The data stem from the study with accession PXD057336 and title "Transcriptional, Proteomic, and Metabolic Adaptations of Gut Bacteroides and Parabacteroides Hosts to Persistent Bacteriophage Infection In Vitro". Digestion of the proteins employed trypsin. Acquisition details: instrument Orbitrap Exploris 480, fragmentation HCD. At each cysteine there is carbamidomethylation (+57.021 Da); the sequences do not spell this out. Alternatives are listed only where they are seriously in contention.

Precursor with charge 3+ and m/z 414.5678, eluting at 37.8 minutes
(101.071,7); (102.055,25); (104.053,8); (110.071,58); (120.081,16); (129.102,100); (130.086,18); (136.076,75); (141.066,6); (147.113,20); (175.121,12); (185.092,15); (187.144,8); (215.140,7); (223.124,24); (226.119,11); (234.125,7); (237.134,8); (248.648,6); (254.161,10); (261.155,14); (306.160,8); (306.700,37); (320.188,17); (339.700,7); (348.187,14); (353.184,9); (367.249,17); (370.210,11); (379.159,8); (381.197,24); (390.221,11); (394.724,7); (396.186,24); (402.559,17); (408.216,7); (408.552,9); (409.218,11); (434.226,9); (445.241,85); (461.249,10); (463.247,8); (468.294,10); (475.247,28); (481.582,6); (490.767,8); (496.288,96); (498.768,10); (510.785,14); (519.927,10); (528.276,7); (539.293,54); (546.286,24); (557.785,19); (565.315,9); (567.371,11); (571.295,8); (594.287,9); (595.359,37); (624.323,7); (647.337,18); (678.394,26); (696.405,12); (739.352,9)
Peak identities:
129.102,y1-H2O
496.288,b4
445.241,y4
539.293,b10-H2O 2+
595.359,b5
678.394,b6-H2O
102.055,imm E
223.124,y4 2+
546.286,y5
147.113,y1
647.337,y6
130.086,y1-NH3
367.249,b3
185.092,int. PS
348.187,y3
261.155,y2
175.121,b3-H2O 2+
696.405,b6
390.221,b7-H2O 2+
254.161,b2
468.294,a4
237.134,b2-NH3
528.276,y5-H2O
339.700,b6-H2O 2+
248.648,b4 2+
Rank 1: RPLEVTTPSNK
Estimated confidence: confident, 99%
Chemical formula: C53H92N16O18
Calculated mass: 1240.6776 Da
Bond coverage: 9 of 10
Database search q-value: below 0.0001
Order not fixed by the main ion series: R1-P2